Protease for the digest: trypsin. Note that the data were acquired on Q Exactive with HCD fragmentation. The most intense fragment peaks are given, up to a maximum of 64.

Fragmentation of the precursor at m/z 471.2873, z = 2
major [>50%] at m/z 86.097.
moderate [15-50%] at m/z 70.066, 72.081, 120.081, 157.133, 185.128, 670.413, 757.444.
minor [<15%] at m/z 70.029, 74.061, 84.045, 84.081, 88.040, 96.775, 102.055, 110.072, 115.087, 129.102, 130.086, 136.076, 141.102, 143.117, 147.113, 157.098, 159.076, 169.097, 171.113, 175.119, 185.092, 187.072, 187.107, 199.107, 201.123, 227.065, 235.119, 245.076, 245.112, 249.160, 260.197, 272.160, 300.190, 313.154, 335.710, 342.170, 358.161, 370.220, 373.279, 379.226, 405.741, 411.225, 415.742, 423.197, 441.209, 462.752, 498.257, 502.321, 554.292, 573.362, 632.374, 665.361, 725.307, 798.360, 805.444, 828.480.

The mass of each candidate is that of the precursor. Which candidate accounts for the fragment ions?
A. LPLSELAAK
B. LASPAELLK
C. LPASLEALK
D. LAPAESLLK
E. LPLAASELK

B, that is, LASPAELLK. Count the b and y ions that match: 2 for A, 12 for B, 4 for C, 7 for D and 3 for E.

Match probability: 0.99
Ion assignments: 70.066 imm. P, 84.045 imm. E-H2O, 84.081 imm. K-NH3, 86.097 imm. L/I, 102.055 imm. E, 129.102 y1-H2O, 130.086 y1-NH3, 141.102 int. PA-CO, 147.113 y1, 157.098 int. SP-CO, 157.133 a2, 159.076 int. AS, 169.097 int. PA, 185.092 int. SP, 185.128 b2, 260.197 y2, 272.160 b3, 335.710 y6++, 370.220 y7-H2O++, 373.279 y3, 379.226 y7++, 405.741 y8-H2O++, 411.225 int. PAEL, 502.321 y4, 573.362 y5, 670.413 y6, 757.444 y7, 828.480 y8